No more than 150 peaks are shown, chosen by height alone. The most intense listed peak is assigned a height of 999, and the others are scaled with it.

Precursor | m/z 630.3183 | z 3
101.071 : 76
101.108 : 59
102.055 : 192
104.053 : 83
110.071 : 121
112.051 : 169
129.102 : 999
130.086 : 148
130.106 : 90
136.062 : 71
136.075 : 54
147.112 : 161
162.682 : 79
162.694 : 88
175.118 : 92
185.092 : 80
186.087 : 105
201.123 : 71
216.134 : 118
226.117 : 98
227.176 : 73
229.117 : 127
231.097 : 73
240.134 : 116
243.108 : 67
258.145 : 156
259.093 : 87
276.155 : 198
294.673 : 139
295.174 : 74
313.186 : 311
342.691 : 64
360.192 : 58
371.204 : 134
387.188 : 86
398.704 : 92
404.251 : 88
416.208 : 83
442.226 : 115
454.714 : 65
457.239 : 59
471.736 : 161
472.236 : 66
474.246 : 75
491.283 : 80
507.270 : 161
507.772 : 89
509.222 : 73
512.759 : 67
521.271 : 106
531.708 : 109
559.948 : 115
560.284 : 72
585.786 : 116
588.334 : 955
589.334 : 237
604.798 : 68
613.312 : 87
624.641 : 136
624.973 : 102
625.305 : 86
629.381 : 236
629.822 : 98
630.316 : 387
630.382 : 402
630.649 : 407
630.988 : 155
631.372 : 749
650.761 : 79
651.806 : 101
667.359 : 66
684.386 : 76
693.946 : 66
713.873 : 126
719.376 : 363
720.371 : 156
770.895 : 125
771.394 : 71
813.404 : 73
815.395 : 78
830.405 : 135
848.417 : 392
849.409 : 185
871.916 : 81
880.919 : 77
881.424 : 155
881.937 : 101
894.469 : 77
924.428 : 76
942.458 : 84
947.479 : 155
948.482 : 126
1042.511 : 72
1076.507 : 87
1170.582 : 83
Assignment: KNQKGQEEVEMPSKEK (99%)
Modifications: none
Formula: C78H133N23O29S
Calculated mass: 1887.9360 Da
Mass error: -1.6 ppm
Intensity explained: 65%
Cleavages seen: 11 of 15
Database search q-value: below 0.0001
Taxon: Homo sapiens
Assignments: 147.112 = y1 | 276.155 = y2 | 404.251 = y3 | 491.283 = y4 | 588.334 = y5 | 294.673 = y5++ | 719.376 = y6 | 360.192 = y6++ | 848.417 = y7 | 947.479 = y8 | 474.246 = y8++ | 880.919 = y15++ | 371.204 = b3 | 684.386 = b6 | 342.691 = b6++ | 942.458 = b8 | 471.736 = b8++ | 521.271 = b9++ | 1170.582 = b10 | 585.786 = b10++ | 871.916 = b15++ | 129.102 = y1-H2O | 130.086 = y1-NH3 | 258.145 = y2-H2O | 830.405 = y7-H2O | 815.395 = y14-NH3++ | 226.117 = b2-NH3 | 667.359 = b6-NH3 | 398.704 = b7-NH3++ | 512.759 = b9-NH3++ | 101.108 = a1 | 624.641 = p-NH3+++ | 630.316 = p+++ | 185.092 = int PS | 186.087 = int GQ | 201.123 = int EV-CO | 216.134 = int SK | 229.117 = int EV | 231.097 = int EE-CO | 243.108 = int NQ | 259.093 = int EE | 295.174 = int PSK-H2O | 313.186 = int PSK | 442.226 = int PSKE | 101.071 = immonium Q | 102.055 = immonium E | 104.053 = immonium M | 130.106 = y1-H2O M+1 | 472.236 = b8++ M+1 | 589.334 = y5 M+1 | 624.973 = p-NH3+++ M+1 | 625.305 = p-NH3+++ M+2 | 630.649 = p+++ M+1 | 630.988 = p+++ M+2 | 881.424 = y15++ M+1 | 948.482 = y8 M+1

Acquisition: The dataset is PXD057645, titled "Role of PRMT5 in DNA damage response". The sample comes from Homo sapiens. Conditions of this sample: treatment: untreated. Protease: trypsin. How were the spectra acquired? On Orbitrap Exploris 240, using HCD.